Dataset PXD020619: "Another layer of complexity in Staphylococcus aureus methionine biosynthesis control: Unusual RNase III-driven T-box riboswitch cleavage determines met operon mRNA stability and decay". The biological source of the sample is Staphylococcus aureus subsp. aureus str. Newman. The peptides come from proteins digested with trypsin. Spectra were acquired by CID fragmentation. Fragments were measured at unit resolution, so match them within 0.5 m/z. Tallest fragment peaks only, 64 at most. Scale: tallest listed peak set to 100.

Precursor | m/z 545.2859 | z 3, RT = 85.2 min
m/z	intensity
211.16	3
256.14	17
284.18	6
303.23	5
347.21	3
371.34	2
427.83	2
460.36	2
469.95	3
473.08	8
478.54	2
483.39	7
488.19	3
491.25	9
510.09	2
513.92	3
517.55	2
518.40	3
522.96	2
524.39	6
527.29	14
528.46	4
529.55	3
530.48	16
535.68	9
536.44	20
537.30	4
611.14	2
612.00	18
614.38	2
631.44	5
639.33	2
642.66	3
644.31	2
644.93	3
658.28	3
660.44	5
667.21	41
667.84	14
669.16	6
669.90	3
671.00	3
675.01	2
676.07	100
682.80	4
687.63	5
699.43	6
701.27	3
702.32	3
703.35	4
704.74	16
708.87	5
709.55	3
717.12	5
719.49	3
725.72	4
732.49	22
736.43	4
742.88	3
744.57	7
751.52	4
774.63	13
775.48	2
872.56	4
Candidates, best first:
#1 (+57.02)-LIQAADFDIDKAEK (confidence 0.85)
Theoretical neutral mass: 1632.8359 Da
Precursor mass error: -0.0 ppm
Protein: ATP-dependent Clp protease ATP-binding subunit ClpX (clpX, A6QHK8)
Location: 163-176
Precursor neutral mass: 1632.836 Da
Ions assigned:
ion	m/z
y12++	676.07
y12-H2O++ or y12-NH3++	667.21
y13++	732.49
b5-H2O	536.44
y11++	612.00
a2	256.14
b2	284.18
y6	703.35
y3	347.21